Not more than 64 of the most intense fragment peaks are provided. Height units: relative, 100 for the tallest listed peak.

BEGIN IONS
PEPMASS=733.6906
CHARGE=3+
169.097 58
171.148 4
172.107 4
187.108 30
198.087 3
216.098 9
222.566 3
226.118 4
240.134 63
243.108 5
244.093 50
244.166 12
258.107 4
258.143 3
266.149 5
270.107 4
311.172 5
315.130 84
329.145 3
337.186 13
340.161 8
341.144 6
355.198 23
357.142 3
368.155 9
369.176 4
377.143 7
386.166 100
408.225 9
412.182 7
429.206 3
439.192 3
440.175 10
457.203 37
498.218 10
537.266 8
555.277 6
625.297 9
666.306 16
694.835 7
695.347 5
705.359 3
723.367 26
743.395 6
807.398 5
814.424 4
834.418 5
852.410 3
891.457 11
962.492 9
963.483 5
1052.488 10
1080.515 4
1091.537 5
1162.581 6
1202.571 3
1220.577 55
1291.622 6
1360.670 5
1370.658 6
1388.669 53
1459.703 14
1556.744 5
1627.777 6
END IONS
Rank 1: (+57.02)-ADAAAPAPAAEEPKAEEPAPAAP
How sure: 0.40
Assignments:
- y2+, 187.108
- y3+, 258.143
- y4+, 355.198
- y9+, 852.410
- b2+, 244.093
- b3+, 315.130
- b4+, 386.166
- b5+, 457.203
- b7+, 625.297
- y2-H2O+, 169.097
- y3-H2O+, 240.134
- y4-H2O+, 337.186
- y10-H2O+, 962.492
- y10-NH3+, 963.483
- y14-H2O+, 1388.669
- y14-H2O++, 694.835
- y15-H2O+, 1459.703
- b4-H2O+, 368.155
- b5-H2O+, 439.192
- a2+, 216.098
- a5+, 429.206
- internal-DAA, 258.107
- internal-PAP, 266.149
- internal-AAAP, 311.172
- internal-DAAA, 329.145
- internal-PAAE, 369.176
- internal-PAPAA, 408.225
- internal-PAAEE, 498.218
- internal-PAPAAE, 537.266
- internal-PKAEE, 555.277

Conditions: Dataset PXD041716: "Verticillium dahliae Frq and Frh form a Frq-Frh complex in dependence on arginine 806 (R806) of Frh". Sample source (organism): Verticillium dahliae JR2. The sample: strain: JR2; material: mycelium; medium: simulated xylem medium; time: 2 days; extract: GFP pull-down eluate. The digest was prepared with trypsin. Which instrument? Q Exactive HF. The software merged each recognised isotope cluster into one peak at charge 1.